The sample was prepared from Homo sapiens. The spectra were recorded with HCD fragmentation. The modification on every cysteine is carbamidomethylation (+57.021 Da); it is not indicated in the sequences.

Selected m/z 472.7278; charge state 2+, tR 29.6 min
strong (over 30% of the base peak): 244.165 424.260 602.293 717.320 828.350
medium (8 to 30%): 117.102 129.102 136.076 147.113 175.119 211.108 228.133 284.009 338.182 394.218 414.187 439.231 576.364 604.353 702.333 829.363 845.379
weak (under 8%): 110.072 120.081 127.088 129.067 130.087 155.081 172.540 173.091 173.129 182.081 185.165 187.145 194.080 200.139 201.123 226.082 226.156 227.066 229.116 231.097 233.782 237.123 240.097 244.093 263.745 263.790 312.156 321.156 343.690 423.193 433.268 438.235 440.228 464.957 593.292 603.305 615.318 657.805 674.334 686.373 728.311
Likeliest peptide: VQDYTYR - 99%
Modified residues: none
Elemental formula: C42H61N11O14
Explained intensity: 52%
Protein match: Sperm microtubule inner protein 6 (SPMIP6, Q8NCR6)
Observed mass: 943.441 Da
Peaks accounted for:
* 136.08 = Imm-Y
* 175.12 = y1
* 200.14 = a2
* 211.11 = b2-17
* 228.13 = b2
* 244.09 = int. QD
* 321.16 = y2-17
* 338.18 = y2
* 414.19 = y6-18^2
* 423.19 = y6^2
* 439.23 = y3
* 602.29 = y4
* 717.32 = y5
* 828.35 = y6-17
* 845.38 = y6